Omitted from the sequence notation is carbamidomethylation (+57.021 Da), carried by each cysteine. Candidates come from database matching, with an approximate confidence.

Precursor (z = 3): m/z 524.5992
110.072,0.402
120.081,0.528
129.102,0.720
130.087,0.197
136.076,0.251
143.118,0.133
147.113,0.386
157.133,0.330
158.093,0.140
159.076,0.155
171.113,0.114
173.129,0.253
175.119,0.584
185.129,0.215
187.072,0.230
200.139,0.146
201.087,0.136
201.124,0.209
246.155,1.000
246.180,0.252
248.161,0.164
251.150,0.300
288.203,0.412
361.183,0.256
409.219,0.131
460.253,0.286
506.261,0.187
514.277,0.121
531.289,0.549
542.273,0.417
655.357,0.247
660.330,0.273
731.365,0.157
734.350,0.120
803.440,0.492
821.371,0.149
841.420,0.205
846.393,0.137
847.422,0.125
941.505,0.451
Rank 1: IHSGFIADAEAVDAR
Confidence: 0.99
Chemical formula: C68H106N20O23; Precursor mass error: +1.1 ppm; Share of listed intensity explained: 60%; Bond coverage: 11 of 14; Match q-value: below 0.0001; Source protein: Esterase (MXAN_7013, Q1CWU7); Position in protein: 146-160
Annotated peaks:
ion	m/z
immonium H	110.07
immonium F	120.08
int AV-CO	143.12
int IA-CO	157.13
y1-NH3	158.09
int AD-CO	159.08
int AV	171.11
y1	175.12
int IA	185.13
int AD	187.07
int AE	201.09
y2	246.16
b2	251.15
y3	361.18
y4	460.25
a5	514.28
y5	531.29
b5	542.27
b6	655.36
y6	660.33
y7	731.37
b8	841.42
y8	846.39

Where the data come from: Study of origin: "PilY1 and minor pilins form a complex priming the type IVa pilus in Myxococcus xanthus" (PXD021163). Sampled organism(s): Myxococcus xanthus DK 1622. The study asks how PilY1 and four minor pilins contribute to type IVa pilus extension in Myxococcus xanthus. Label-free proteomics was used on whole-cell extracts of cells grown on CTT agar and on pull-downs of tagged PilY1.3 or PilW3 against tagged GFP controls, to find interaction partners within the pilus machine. The sample: strain: DK1622 derivative. Protease for the digest: trypsin. Acquired on Q Exactive.